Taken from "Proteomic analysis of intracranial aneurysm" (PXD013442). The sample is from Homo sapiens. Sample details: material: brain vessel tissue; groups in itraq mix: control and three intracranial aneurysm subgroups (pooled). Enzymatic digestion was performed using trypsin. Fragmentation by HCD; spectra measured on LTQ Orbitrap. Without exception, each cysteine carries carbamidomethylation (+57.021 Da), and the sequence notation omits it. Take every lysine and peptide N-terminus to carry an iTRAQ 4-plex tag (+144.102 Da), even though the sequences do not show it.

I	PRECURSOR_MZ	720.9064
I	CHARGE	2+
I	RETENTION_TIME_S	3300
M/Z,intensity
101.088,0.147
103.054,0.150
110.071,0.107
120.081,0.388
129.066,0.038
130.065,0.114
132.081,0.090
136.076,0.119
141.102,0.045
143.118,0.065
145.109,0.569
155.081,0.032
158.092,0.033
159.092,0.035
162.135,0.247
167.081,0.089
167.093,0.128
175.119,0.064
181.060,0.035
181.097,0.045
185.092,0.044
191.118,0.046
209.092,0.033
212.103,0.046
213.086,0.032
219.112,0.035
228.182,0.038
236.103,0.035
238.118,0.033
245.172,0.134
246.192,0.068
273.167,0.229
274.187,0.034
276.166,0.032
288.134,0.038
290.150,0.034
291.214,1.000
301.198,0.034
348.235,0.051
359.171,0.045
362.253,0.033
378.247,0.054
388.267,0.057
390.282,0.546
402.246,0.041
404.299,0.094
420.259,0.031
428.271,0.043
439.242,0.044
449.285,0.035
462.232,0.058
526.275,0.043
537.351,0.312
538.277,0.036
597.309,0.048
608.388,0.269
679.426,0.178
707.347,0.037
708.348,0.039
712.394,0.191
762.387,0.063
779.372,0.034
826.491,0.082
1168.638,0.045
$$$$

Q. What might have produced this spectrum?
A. QPSSAFAAFVK
Conf.: 0.99

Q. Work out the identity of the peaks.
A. 120.081 F immonium; 145.109 cleaved tag; 167.081 int PS-H2O; 185.092 int PS; 191.118 int AF-CO; 219.112 int AF; 245.172 a1; 273.167 b1; 274.187 y1-NH3; 290.150 int AFA; 291.214 y1; 390.282 y2; 439.242 b3-H2O; 526.275 b4-H2O; 537.351 y3; 597.309 b5-H2O; 608.388 y4; 679.426 y5; 712.394 precursor-NH3 2+; 762.387 b6; 826.491 y6; 1168.638 y10

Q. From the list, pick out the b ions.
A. b1 and b6.

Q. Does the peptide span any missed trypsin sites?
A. Count: 0.

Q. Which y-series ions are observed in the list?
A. y1, y2, y3, y4, y5, y6 and y10.